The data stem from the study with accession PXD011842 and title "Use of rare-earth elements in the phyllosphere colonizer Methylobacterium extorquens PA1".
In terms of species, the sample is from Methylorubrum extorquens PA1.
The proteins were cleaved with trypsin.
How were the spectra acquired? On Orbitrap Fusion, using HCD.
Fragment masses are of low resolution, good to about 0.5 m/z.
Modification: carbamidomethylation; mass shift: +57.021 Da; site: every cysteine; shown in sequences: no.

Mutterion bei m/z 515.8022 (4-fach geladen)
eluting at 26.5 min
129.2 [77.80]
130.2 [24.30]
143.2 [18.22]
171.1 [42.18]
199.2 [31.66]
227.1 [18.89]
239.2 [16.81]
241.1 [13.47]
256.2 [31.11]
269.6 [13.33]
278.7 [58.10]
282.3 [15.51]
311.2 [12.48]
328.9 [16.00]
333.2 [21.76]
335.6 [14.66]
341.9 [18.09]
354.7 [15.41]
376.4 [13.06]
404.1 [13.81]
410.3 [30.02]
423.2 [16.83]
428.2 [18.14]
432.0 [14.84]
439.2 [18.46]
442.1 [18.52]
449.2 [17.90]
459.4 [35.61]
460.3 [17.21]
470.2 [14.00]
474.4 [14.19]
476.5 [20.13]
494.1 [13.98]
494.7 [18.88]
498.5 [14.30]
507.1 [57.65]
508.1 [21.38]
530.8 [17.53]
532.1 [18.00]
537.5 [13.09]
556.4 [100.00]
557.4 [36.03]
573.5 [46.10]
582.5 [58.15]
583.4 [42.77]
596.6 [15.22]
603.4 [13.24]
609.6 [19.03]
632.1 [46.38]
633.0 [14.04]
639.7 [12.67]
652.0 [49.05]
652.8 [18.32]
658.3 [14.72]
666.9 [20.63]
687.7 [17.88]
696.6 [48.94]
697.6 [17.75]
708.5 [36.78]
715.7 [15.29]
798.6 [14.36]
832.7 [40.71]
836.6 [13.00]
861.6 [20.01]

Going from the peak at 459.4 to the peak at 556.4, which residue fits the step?
Here the gap is 97.0, a match for proline (P) with its residue mass of 97.1.

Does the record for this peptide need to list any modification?
Modifications to report: none.

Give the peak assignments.
459.4 = y4 | 556.4 = y5 +P | 278.7 = y5²⁺ | 798.6 = y7 +EL | 256.2 = b2 +VR | 410.3 = b4 +PG | 708.5 = b7 +AQV | 836.6 = b8 +K | 532.1 = b10²⁺ +PE | 582.5 = b11²⁺ +T | 632.1 = b12²⁺ +V | 696.6 = b13²⁺ +E | 239.2 = b2-NH3 | 573.5 = b11-H2O²⁺ | 557.4 = y5 M+1

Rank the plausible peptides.
VRPGAQVKPETVELPPSKK
Assignment confidence: confident

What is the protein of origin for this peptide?
RND efflux transporter, MFP subunit (TK0001_0802, A0A1P8QN76), residues 363 to 381 (shared; other genes: 1).

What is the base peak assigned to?
Assignment for m/z 556.4: y5, i.e. the last 5 residues (PPSKK), charge 1+.

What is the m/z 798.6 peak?
m/z 798.6 is assigned as y7, that is, the last 7 residues (ELPPSKK), charge 1+.

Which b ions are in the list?
b2, b4, b7, b8, b10, b11, b12 and b13.